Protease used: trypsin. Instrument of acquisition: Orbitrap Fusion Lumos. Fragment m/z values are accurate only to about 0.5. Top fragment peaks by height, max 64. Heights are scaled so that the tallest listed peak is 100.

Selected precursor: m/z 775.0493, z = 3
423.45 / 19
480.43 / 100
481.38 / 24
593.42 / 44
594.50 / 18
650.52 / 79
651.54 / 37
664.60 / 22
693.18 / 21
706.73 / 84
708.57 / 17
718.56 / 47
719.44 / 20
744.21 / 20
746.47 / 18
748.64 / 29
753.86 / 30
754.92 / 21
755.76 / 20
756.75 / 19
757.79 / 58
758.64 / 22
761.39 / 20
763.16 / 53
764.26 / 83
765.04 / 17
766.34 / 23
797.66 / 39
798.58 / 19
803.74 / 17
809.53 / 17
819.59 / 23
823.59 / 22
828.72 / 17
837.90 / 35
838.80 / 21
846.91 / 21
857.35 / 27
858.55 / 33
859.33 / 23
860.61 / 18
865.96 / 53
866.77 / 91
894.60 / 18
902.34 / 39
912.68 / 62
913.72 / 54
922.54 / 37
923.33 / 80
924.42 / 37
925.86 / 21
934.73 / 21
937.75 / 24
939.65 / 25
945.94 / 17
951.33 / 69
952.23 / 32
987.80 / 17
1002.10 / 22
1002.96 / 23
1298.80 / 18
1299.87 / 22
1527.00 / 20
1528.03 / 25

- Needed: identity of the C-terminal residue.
  Arginine, symbol R.

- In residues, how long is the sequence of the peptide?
  Residue count: 21.

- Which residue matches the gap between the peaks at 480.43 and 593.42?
  The interval measures 112.99 and matches leucine or isoleucine (L/I), residue mass 113.08.

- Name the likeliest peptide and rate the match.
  {"YGLVDGLTDSYNLDFGLGTFR": 0.99}

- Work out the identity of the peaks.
  423.45: y(3), 480.43: y(4), 481.38: y(4) M+1, 593.42: y(5), 594.50: y(5) M+1, 650.52: y(6), 651.54: y(6) M+1, 706.73: b(13)^2, 718.56: b(7), 719.44: b(7) M+1, 744.21: y(13)-H2O^2, 764.26: b(14)^2, 797.66: y(7), 798.58: y(7) M+1, 803.74: y(14)^2, 819.59: b(8), 828.72: b(15)-H2O^2, 865.96: b(16)^2, 894.60: y(8)-H2O, 912.68: y(8), 922.54: b(17)^2, 934.73: b(9), 951.33: b(18)^2, 1298.80: b(12), 1527.00: b(14)

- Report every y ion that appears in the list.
  y3, y4, y5, y6, y7, y8 and y14.

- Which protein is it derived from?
  NAD-dependent epimerase/dehydratase domain-containing protein (SELMODRAFT_110839, D8S7Z7), residues 315 to 335 (not unique: other genes encoding it, 1).

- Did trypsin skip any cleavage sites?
  No site was missed.